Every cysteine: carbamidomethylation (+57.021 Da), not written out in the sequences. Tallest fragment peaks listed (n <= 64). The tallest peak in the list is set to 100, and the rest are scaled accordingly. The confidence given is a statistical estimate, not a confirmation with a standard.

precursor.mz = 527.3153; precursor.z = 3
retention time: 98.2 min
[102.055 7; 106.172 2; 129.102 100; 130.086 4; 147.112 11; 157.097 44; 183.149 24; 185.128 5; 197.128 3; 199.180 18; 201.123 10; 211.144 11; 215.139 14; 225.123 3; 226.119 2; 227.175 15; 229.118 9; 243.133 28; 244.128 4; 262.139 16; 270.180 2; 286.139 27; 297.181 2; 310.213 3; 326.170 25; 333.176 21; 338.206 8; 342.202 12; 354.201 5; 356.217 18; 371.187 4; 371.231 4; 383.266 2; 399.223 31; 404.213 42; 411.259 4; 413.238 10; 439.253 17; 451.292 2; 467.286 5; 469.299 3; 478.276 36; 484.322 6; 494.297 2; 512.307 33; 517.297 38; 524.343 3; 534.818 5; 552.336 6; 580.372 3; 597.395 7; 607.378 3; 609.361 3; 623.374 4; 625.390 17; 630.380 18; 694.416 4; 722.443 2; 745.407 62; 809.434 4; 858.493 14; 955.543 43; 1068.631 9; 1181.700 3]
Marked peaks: 147.112: y1 | 262.139: y2 | 333.176: y3 | 404.213: y4 | 517.297: y5 | 630.380: y6 | 745.407: y7 | 858.493: y8 | 955.543: y9 | 478.276: y9^2+ | 1068.631: y10 | 534.818: y10^2+ | 1181.700: y11 | 157.097: b2 | 286.139: b3 | 399.223: b4 | 512.307: b5 | 625.390: b6 | 722.443: b7 | 130.086: y1-NH3 | 244.128: y2-H2O | 494.297: b5-H2O | 607.378: b6-H2O | 129.102: a2 | 597.395: a6 | 183.149: int. LP-CO | 185.128: int. LA | 199.180: int. LI-CO | 201.123: int. VE-CO | 211.144: int. LP | 215.139: int. EL-CO | 225.123: int. EL-H2O | 227.175: int. LI | 229.118: int. VE | 243.133: int. EL | 326.170: int. PID | 338.206: int. ELI-H2O | 342.202: int. VEL | 356.217: int. ELI | 413.238: int. DILA | 439.253: int. LPID | 469.299: int. ELIL | 552.336: int. PIDIL | 623.374: int. PIDILA | 102.055: E immonium
Leading candidate: GVELILPIDILAADK
Confidence: high
Mods: none
Cleavages seen: 13 of 14
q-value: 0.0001
Protein match: Phosphoglycerate kinase (AXG93_1543s1030, A0A176VXE6)
Position in protein: 359-373
Taxon: Marchantia polymorpha
Stretches of unproven order: G1-V2

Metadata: The sample material stems from Marchantia polymorpha. Conditions of this sample: run type: fraction series; material: thallus with rhizoids; pooled conditions: Tak-1, Tak-2, Mpfer-1, Mpmri-1; extract: strong cation exchange fractionation; fraction: SCX fraction 7. Cleavage enzyme: trypsin. Mass spectrometer: Q Exactive Plus. Fragmentation method: HCD.